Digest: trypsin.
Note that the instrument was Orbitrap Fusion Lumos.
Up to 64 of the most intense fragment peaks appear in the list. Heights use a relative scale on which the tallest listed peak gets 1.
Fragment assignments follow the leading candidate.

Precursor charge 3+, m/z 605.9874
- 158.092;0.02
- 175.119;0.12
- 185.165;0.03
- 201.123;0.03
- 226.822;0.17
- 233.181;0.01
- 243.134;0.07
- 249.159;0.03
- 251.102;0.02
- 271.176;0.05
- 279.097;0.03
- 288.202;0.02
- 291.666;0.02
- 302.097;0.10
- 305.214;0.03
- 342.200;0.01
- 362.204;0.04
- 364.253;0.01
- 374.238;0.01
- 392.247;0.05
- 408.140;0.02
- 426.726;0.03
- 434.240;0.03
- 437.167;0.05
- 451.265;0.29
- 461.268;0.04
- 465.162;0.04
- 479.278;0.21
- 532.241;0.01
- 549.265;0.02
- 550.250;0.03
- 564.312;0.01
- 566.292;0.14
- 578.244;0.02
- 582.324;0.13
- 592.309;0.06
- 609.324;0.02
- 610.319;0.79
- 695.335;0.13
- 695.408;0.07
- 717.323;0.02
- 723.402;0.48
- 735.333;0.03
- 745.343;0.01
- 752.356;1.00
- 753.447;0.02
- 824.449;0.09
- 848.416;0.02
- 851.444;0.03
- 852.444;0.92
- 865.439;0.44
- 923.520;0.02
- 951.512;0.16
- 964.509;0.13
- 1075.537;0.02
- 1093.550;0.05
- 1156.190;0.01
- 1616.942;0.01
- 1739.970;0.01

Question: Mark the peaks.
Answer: 175.119 y1; 288.202 y2; 451.265 y3; 566.292 y4; 695.335 y5; 752.356 y6; 865.439 y7; 964.509 y8; 1093.550 y9; 392.247 b1; 479.278 b2; 610.319 b3; 723.402 b4; 852.444 b5; 951.512 b6; 158.092 y1-NH3; 271.176 y2-NH3; 434.240 y3-NH3; 549.265 y4-NH3; 735.333 y6-NH3; 848.416 y7-NH3; 1075.537 y9-H2O; 461.268 b2-H2O; 592.309 b3-H2O; 364.253 a1; 582.324 a3; 695.408 a4; 824.449 a5; 923.520 a6; 243.134 internal LE; 251.102 internal DY-CO; 279.097 internal DY; 302.097 internal GED; 342.200 internal LEV; 408.140 internal EDY; 465.162 internal GEDY; 305.214 tag ion

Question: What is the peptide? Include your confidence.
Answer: [+304.2071]-SSMLEVLGEDYIR, 99%

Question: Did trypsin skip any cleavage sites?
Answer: No missed cleavages.

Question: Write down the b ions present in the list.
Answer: b1, b2, b3, b4, b5 and b6.